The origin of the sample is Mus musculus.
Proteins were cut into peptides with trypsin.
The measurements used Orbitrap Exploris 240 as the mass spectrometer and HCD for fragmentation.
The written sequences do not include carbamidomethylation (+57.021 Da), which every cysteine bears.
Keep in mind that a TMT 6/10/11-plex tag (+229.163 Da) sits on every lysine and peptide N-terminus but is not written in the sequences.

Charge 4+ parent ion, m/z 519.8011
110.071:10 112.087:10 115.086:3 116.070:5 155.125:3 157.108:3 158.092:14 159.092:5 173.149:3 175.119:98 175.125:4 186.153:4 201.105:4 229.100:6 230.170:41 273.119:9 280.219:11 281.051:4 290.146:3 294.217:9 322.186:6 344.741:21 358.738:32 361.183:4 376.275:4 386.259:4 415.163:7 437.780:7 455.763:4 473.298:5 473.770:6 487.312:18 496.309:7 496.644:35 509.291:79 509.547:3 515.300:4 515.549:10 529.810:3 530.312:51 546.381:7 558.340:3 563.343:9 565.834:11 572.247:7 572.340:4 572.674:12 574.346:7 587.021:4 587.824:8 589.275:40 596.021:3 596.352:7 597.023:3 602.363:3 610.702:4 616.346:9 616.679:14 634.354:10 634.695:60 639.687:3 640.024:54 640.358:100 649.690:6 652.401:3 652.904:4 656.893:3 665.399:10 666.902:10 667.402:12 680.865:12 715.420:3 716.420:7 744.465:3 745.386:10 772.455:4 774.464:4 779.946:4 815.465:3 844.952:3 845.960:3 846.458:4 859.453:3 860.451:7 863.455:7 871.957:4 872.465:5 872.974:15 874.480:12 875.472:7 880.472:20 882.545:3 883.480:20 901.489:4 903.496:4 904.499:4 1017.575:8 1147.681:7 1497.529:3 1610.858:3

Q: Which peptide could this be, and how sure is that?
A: KEWDLKPMADR
Match confidence: 99%

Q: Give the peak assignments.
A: imm R-NH3 (112.087), y1-H2O+ (157.108), y1-NH3+ (158.092), imm W (159.092), y1+ (175.119), internal-PM-CO (201.105), internal-PM (229.100), tag ion (230.170), y2-NH3+ (273.119), y2+ (290.146), b1++ (294.217), b2++ (358.738), y3+ (361.183), internal-PMAD (415.163), y6++ (473.770), b6+++ (496.644), b4++ (509.291), precursor-H2O++++ (515.300), precursor-NH3++++ (515.549), y7++ (530.312), b5++ (565.834), y5-NH3+ (572.247), b8+++ (572.674), y8++ (587.824), y5+ (589.275), b9+++ (596.352), b10+++ (634.695), y9++ (680.865), b6++ (744.465), y10++ (745.386), internal-WDLK (772.455), b4+ (1017.575)